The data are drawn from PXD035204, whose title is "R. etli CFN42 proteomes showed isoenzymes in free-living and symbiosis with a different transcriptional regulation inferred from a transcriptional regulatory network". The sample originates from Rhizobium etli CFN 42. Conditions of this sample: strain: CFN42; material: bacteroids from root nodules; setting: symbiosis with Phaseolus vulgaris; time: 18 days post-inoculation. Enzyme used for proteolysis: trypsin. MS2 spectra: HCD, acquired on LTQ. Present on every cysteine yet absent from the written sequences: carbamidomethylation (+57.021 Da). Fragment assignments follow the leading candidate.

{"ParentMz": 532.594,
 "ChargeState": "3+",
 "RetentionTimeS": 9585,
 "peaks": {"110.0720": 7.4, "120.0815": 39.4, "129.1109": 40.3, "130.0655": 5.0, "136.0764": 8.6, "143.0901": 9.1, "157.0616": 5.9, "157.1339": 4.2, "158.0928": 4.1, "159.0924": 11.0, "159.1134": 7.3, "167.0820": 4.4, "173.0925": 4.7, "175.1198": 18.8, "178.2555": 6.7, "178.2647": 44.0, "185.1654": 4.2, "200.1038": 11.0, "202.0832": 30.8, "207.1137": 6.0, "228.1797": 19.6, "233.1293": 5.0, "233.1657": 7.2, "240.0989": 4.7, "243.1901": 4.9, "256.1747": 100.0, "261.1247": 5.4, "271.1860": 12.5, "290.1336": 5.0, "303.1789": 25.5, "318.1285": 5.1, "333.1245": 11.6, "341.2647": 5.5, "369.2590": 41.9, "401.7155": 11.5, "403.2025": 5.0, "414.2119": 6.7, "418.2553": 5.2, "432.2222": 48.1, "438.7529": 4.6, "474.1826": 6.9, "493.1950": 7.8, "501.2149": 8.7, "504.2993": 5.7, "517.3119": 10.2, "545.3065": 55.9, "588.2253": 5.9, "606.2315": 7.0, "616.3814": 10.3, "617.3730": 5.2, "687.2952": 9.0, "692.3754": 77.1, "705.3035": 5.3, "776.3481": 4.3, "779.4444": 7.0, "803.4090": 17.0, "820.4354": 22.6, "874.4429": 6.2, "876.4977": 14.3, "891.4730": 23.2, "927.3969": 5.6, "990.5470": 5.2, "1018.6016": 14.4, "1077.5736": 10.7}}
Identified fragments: 120.0815 imm F | 158.0928 y(1)-NH3 | 159.0924 imm W | 175.1198 y(1) | 200.1038 internal AQ | 202.0832 b(2) | 290.1336 internal MW-CO | 303.1789 y(2) | 318.1285 internal MW | 333.1245 b(3) | 401.7155 y(6)-H2O++ | 414.2119 y(3)-H2O | 432.2222 y(3) | 545.3065 y(4) | 588.2253 b(5)-H2O | 606.2315 b(5) | 687.2952 b(6)-H2O | 692.3754 y(5) | 705.3035 b(6) | 776.3481 b(7) | 803.4090 y(6)-NH3 | 820.4354 y(6) | 874.4429 y(7)-NH3 | 891.4730 y(7) | 990.5470 y(8) | 1077.5736 y(9)
Assignment: SNMWSVAQFIEQR - 99%
PTMs: none
Chemical formula: C70H106N20O21S
Bond coverage: 11 of 12
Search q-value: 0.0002
Observed mass: 1594.760 Da
Residues the ladder does not order: S1-N2